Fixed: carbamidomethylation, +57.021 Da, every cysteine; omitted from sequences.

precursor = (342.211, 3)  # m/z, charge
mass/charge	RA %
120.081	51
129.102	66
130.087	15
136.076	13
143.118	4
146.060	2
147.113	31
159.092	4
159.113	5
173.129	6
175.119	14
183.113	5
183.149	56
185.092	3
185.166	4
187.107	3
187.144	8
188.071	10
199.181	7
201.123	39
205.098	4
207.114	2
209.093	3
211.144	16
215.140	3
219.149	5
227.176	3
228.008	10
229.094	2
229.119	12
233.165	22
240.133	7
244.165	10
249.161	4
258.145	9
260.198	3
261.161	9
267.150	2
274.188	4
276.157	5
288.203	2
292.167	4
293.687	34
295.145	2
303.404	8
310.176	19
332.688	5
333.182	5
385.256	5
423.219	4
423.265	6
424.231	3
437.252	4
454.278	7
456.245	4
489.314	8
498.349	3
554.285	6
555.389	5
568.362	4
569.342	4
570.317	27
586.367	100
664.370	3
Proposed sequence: VEPIPSKVR, probability 0.95
Theoretical neutral mass: 1023.6077 Da | Explained intensity: 30% | Observed mass: 1023.611 Da | Residues whose order the peaks leave open: V1-E2, P3-I4, S6-K7
Peak labels:
ion	m/z
y1	175.119
a2	201.123
b2	229.119
y2	274.188
y5(2+)	293.687
y3-NH3	385.256
y4	489.314
y5-H2O	568.362
y5-NH3	569.342
y5	586.367

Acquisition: Peptides were produced with trypsin as the protease. Fragmented by HCD.